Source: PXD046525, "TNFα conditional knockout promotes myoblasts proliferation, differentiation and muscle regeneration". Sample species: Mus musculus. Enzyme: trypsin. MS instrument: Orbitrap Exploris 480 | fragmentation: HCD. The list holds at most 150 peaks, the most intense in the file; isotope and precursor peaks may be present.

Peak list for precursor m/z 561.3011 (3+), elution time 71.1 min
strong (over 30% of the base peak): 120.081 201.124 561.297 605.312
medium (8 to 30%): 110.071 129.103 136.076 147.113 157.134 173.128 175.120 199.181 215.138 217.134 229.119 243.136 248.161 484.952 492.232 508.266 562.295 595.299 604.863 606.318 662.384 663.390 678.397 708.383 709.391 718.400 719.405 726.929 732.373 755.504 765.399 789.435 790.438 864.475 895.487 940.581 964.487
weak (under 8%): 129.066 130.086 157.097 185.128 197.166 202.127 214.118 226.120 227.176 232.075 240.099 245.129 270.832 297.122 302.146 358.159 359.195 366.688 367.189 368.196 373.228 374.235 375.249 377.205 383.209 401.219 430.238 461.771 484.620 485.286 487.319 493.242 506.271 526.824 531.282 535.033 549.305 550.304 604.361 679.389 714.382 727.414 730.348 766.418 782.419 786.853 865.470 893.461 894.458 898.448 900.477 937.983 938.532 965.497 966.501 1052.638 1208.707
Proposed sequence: KYGISLCQAILDETK
Certainty: 0.99
Modified residues: none | Chemical formula: C74H124N18O24S | Mass error: +3.5 ppm | Share of listed intensity explained: 39% | Bond coverage: 10 of 14 | Protein match: Annexin A1 (Anxa1, P10107) | Species: Mus musculus | Residues whose order the peaks leave open: K1-S5
Fragment ions: 129.103 y1-H2O, 130.086 y1-NH3, 136.076 imm. Y, 147.113 y1, 248.161 y2, 358.159 int. LDE, 359.195 y3-H2O, 377.205 y3, 492.232 y4, 549.305 b5, 550.304 b5 M+1, 561.297 parent³⁺, 605.312 y5, 606.318 y5 M+1, 662.384 b6, 663.390 b6 M+1, 718.400 y6, 719.405 y6 M+1, 765.399 b7, 789.435 y7, 790.438 y7 M+1, 893.461 b8, 894.458 b8 M+1, 900.477 y8-NH3, 964.487 b9, 965.497 b9 M+1, 966.501 b9 M+2